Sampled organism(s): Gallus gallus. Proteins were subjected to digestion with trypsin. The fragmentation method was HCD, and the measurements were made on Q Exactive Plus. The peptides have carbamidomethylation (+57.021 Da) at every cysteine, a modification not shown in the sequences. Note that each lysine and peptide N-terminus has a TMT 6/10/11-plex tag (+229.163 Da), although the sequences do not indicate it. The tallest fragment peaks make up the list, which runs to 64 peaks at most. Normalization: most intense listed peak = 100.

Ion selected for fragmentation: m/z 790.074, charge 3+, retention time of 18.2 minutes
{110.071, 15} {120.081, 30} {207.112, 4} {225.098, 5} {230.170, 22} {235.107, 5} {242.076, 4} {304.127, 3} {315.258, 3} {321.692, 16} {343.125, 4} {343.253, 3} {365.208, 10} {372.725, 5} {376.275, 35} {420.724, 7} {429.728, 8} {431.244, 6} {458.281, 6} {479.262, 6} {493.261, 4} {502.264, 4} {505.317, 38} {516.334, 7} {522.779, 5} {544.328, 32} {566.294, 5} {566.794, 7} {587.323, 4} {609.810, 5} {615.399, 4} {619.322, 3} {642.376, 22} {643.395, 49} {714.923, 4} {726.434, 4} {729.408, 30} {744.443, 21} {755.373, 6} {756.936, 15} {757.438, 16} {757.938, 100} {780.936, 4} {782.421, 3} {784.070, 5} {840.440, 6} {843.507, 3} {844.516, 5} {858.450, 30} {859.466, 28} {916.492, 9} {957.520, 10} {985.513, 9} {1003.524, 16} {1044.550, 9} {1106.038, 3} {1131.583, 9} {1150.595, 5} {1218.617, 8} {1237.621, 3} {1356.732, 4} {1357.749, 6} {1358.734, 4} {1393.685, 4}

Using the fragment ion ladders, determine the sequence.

For the precursor at m/z 790.074 in charge state 3+, the neutral mass is 2367.200 Da.

Stepping through the y ions from the C-terminus, beginning from water plus a proton (19.018):
y1 376.275: +357.257 = K(+229.16)
y2 505.317: +129.042 = E
y3 642.376: +137.059 = H
y4 729.408: +87.032 = S
y5 858.450: +129.042 = E
y6 957.520: +99.070 = V
y7 1044.550: +87.030 = S
y8 1131.583: +87.033 = S
y9 1218.617: +87.034 = S
Gap between the last y ion and the whole peptide (MH+): 1149.59 = an open gap

In the b series, reading runs from the N-terminus and begins at a proton (1.007):
b(n) 431.244: +430.237 = possibly N + S, after taking off the terminal +229.16 (order not shown)
b(n) 544.328: +113.084 = L/I
b(n) 643.395: +99.067 = V
b(n) 744.443: +101.048 = T
b(n) 859.466: +115.023 = perhaps D
b(n) 916.492: +57.026 = G
b(n) 1003.524: +87.032 = S
b(n) 1150.595: +147.071 = F
b(n) 1237.621: +87.026 = S

Partial sequence: <gap 430.237>LVT<gap 115.023>GSFSSSVESHEK. L is written for L/I.

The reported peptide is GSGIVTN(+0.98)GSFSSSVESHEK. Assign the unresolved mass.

430.237 = (+229.16)-GSG (calculated 430.238)
115.023 = N(+0.98) (calculated 115.027)
Calculated mass 2367.196 Da; observed 2367.200 Da.

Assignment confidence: near certain, 99%
Peaks accounted for: 376.28 y1 +K, 505.32 y2 +E, 642.38 y3 +H, 321.69 y3²⁺, 729.41 y4 +S, 365.21 y4²⁺, 858.45 y5 +E, 429.73 y5²⁺, 957.52 y6 +V, 479.26 y6²⁺, 1044.55 y7 +S, 522.78 y7²⁺, 1131.58 y8 +S, 566.29 y8²⁺, 1218.62 y9 +S, 609.81 y9²⁺, 755.37 y12²⁺ +GSF, 431.24 b3 +GSG, 544.33 b4 +I, 643.40 b5 +V, 744.44 b6 +T, 859.47 b7 +N(+0.98), 916.49 b8 +G, 1003.52 b9 +S, 1150.60 b10 +F, 1237.62 b11 +S, 840.44 y5-H2O, 420.72 y5-H2O²⁺, 726.43 b6-H2O, 985.51 b9-H2O, 1393.69 b13-H2O, 516.33 a4, 615.40 a5, 784.07 parent-H2O³⁺, 207.11 int SF-CO, 225.10 int SH, 235.11 int SF, 110.07 H immonium, 120.08 F immonium, 230.17 tag ion, 566.79 y8²⁺+i